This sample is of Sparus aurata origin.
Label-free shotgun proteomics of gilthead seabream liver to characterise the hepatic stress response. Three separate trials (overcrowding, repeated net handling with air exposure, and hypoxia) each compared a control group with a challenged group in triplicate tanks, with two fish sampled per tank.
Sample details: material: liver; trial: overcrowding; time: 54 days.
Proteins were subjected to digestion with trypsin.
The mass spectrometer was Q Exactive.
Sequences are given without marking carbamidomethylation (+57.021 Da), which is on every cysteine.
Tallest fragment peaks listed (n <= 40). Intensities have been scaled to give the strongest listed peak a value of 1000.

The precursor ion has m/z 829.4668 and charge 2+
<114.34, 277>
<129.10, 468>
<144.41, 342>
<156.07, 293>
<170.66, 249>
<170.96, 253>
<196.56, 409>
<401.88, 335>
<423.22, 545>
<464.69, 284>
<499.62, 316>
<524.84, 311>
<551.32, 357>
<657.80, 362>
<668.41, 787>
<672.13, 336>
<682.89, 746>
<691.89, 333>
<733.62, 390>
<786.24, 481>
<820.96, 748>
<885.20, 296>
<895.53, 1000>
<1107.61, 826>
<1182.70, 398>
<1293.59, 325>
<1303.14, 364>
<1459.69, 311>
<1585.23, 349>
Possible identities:
- RIIAVDINPDKFEK | 90%
Modifications: none
Formula: C75H124N20O22
Theoretical neutral mass: 1656.9199 Da
Mass error: -0.5 ppm
Backbone bonds with an ion: 5 of 13
Order not shown by the fragments: R1-D6, I7-N8, P9-D10, E13-K14
Peak identities:
- b8, 895.53
- b10, 1107.61
- b6, 668.41
- prec-NH3²⁺, 820.96
- b12-H2O²⁺, 682.89
- y3, 423.22
- y1-H2O, 129.10
- y4, 551.32
- b12²⁺, 691.89